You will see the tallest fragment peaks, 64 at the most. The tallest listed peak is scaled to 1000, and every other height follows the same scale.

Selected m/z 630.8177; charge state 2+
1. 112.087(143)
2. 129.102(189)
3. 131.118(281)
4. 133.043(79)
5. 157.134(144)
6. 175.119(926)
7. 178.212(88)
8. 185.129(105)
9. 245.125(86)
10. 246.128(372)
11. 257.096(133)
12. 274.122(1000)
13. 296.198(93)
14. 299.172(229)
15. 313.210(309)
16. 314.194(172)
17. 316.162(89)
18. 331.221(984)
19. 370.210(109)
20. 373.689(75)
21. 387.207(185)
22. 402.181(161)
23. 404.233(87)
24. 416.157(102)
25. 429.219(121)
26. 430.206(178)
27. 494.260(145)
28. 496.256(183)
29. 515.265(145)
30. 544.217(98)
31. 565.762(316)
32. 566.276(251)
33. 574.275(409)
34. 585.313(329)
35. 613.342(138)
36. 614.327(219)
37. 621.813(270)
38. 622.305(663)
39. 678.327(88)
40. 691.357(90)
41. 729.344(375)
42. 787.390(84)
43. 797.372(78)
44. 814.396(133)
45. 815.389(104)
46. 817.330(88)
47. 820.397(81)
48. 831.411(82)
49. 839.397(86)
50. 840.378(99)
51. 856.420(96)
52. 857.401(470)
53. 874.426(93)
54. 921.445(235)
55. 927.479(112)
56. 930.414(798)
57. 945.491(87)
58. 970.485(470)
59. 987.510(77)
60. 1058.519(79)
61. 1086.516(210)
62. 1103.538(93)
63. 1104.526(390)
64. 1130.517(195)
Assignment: IC[Carbamidomethyl]IQYHDRR, firm
Elemental formula: C53H85N19O15S | Error: +1.2 ppm | Backbone bonds with an ion: 8 of 8
Peak assignments: 175.12 is y1; 331.22 is y2; 373.69 is y5^2+; 874.43 is y6; 987.51 is y7; 494.26 is y7^2+; 574.28 is y8^2+; 274.12 is b2; 387.21 is b3; 515.27 is b4; 678.33 is b5; 815.39 is b6; 930.41 is b7; 1086.52 is b8; 313.21 is y2-H2O; 314.19 is y2-NH3; 429.22 is y3-NH3; 566.28 is y4-NH3; 729.34 is y5-NH3; 856.42 is y6-H2O; 857.40 is y6-NH3; 970.49 is y7-NH3; 1130.52 is y8-NH3; 565.76 is y8-NH3^2+; 797.37 is b6-H2O; 246.13 is a2; 787.39 is a6; 1058.52 is a8; 621.81 is precursor-H2O^2+; 622.31 is precursor-NH3^2+; 402.18 is int(C[Carbamidomethyl]IQ); 416.16 is int(YHD); 544.22 is int(QYHD); 112.09 is imm R-NH3; 133.04 is imm C(cam)

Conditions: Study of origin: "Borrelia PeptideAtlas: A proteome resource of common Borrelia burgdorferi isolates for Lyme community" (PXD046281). Sample species: Borreliella burgdorferi.